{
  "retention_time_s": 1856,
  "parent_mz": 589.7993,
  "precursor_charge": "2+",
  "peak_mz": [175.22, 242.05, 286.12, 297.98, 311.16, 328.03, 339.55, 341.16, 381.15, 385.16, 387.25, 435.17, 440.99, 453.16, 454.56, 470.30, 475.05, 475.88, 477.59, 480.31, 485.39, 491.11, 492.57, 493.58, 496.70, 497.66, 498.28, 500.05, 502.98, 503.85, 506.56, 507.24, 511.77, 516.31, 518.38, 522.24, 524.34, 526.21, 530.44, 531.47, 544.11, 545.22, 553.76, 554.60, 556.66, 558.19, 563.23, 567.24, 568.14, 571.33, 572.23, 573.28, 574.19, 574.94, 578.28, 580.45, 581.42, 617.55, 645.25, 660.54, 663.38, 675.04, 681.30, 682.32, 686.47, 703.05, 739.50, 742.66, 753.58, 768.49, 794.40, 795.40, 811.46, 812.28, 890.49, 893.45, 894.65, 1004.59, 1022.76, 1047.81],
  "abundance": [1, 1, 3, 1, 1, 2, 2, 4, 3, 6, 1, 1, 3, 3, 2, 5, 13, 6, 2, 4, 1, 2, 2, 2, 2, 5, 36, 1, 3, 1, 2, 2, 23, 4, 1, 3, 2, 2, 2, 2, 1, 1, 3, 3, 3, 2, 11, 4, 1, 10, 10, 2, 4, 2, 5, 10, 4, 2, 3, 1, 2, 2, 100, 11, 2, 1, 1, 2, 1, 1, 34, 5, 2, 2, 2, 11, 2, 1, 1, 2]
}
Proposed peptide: GVEVLPM(+15.99)FDR, probability 99%
Mass error: +3.3 ppm | Share of listed intensity explained: 59% | Bond coverage: 4 of 9 | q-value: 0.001 | Precursor neutral mass: 1177.584 Da | Residues whose order the peaks leave open: G1-V2, P6-R10
Ion assignments: 681.30 -> y5, 341.16 -> y5++, 794.40 -> y6 +L, 893.45 -> y7 +V, 511.77 -> y8++ +E, 286.12 -> b3 +GVE, 385.16 -> b4 +V, 498.28 -> b5 +L, 663.38 -> y5-H2O, 480.31 -> b5-H2O, 470.30 -> a5, 580.45 -> precursor-H2O++, 682.32 -> y5 M+1, 795.40 -> y6 M+1

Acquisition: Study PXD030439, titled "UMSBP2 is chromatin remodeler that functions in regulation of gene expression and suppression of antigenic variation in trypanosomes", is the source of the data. The sample derives from Trypanosoma brucei. Cell lysate passed over TbUMSBP2 affinity column; high-salt eluates separated by SDS-PAGE, bands excised and trypsin-digested; peptides analysed by LC-MS/MS on LTQ Orbitrap. Sample conditions: material: cell lysate; treatment: affinity pull-down with TbUMSBP2 bait; extract: high-salt eluate, SDS-PAGE gel band, tryptic digest. Protease: trypsin. Instrument: LTQ Orbitrap; fragmentation: CID. Fragment m/z values are accurate only to about 0.5.